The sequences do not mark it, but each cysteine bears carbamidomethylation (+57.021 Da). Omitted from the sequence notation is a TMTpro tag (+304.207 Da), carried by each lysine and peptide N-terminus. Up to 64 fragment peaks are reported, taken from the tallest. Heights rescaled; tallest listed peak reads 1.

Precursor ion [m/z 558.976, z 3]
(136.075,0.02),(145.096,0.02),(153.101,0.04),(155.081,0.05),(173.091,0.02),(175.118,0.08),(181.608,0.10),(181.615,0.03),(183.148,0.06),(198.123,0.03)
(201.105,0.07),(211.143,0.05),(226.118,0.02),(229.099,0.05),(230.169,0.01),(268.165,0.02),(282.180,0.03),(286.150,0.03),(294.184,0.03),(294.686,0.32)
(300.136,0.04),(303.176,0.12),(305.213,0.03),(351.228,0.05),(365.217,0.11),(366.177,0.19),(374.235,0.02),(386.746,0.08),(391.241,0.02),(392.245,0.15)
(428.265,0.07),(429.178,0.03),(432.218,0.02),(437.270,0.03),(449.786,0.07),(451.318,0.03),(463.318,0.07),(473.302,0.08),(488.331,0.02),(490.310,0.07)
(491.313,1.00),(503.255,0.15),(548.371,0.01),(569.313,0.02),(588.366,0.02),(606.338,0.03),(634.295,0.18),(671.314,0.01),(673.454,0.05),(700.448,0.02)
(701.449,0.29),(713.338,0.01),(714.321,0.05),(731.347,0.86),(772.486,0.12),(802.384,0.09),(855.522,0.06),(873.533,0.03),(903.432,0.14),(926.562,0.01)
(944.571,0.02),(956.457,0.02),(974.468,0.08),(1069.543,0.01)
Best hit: SVPLATAPMAEQR
ID confidence: almost certain, 99%
Mods: only the fixed ones
Chemical formula: C66[13C]7H124N18[15N]2O22S
Explained intensity: 78%
Bonds covered: 12 of 12
Measured neutral mass: 1673.906 Da
Residues the ladder does not order: none
Annotation: int AT-CO at 145.096 | int AT-H2O at 155.081 | int AT at 173.091 | y1 at 175.118 | int PL-CO at 183.148 | int PM-CO at 201.105 | int PL at 211.143 | int PM at 229.099 | int PLA at 282.180 | y2-NH3 at 286.150 | int APM at 300.136 | y2 at 303.176 | tag ion at 305.213 | y6^2+ at 366.177 | b1 at 392.245 | int PMAE at 429.178 | y3 at 432.218 | a2 at 463.318 | b2-H2O at 473.302 | b2 at 491.313 | y4 at 503.255 | b3 at 588.366 | y5 at 634.295 | a4 at 673.454 | b4 at 701.449 | y6-H2O at 713.338 | y6-NH3 at 714.321 | y6 at 731.347 | b5 at 772.486 | y7 at 802.384 | b6-H2O at 855.522 | b6 at 873.533 | y8 at 903.432 | b7-H2O at 926.562 | b7 at 944.571 | y9-H2O at 956.457 | y9 at 974.468 | y10-H2O at 1069.543

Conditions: The sample under study is from Homo sapiens. Sample conditions: material: Merkel cell carcinoma cells. Protease for the digest: trypsin. Acquisition: HCD on Orbitrap Eclipse.